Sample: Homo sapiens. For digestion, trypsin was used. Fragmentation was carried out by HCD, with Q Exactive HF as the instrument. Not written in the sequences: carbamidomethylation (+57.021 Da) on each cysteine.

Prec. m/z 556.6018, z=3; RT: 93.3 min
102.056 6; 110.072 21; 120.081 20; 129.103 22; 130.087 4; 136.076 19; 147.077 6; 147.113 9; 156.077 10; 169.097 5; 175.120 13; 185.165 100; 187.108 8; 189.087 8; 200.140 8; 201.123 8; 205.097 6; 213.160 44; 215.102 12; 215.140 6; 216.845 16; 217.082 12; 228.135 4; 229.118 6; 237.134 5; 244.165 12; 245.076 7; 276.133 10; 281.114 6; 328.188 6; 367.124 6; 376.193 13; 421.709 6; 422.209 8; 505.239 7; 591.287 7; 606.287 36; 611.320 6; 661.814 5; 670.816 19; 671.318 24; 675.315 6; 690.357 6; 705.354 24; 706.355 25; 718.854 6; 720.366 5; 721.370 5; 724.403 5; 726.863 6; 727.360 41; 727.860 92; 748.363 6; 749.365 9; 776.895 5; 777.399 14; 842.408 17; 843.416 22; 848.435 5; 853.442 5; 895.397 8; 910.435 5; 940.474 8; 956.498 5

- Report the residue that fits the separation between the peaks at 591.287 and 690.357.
  Spacing 99.070 -> valine (V), residue mass 99.068.

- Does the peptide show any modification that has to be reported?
  No, none.

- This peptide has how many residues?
  It contains 15 residues.

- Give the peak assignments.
  102.056 (Imm-E); 110.072 (Imm-H); 136.076 (Imm-Y); 156.077 (y1+); 187.108 (a2+); 215.102 (b2+); 328.188 (b3+); 591.287 (y5+); 661.814 (y12-H2O++); 670.816 (y12++); 671.318 (b6+); 690.357 (y6+); 727.360 (y13++); 748.363 (b14-NH3++); 910.435 (y8+)

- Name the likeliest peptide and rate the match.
  VDLVDESGYVSGYKH
Confidence: very high

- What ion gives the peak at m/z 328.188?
  Identity of m/z 328.188: b3+ - the first 3 residues (VDL), charge 1+.

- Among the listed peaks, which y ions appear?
  y1, y5, y6, y8, y12 and y13.

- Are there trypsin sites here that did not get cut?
  Yes, 1: after K14.